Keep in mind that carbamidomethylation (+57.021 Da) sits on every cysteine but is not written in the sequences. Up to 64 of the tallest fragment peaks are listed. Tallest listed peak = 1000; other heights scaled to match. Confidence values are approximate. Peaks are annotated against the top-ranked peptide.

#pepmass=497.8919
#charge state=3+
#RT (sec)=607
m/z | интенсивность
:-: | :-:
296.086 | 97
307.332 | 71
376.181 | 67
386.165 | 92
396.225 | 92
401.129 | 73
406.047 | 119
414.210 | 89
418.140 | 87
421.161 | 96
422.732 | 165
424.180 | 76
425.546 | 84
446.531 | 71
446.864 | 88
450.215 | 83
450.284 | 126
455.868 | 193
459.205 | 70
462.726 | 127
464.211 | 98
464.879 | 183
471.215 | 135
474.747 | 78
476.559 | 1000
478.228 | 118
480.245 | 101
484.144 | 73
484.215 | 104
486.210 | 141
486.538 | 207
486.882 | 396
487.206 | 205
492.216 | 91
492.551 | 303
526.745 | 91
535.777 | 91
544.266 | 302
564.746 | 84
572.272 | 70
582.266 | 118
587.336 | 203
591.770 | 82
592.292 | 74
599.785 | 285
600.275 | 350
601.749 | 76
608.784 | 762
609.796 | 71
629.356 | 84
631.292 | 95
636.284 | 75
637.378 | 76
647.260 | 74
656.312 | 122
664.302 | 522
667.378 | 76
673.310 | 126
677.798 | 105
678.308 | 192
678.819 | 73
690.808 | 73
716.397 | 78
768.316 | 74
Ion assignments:
y(6)-NH3++	414.21
y(6)++	422.73
y(3)+	450.28
prec-CH4SO+++	476.56
prec-NH3+++	492.22
y(8)++	544.27
y(4)+	587.34
y(9)-H2O++	599.79
y(9)-NH3++	600.28
y(9)++	608.78
y(10)-NH3++	664.30
y(5)+	716.40
Best hit: M[Oxidation]QEENQEHFKR
ID confidence: secure
Alternative assignments: none in contention
Mods: oxidation on M1; Calculated monoisotopic mass: 1490.6572 Da; Matched intensity: 41%; Cleavages seen: 6 of 10; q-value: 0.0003; Stretches of unproven order: M1-Q2, E4-N5, F9-R11

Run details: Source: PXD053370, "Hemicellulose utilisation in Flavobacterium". The sample comes from Flavobacterium sp. F52. Conditions of this sample: strain: DSM2064 (UW101); material: whole cells; medium: minimal A medium with xyloglucan. Cleaved with trypsin. The instrument used was Orbitrap Fusion.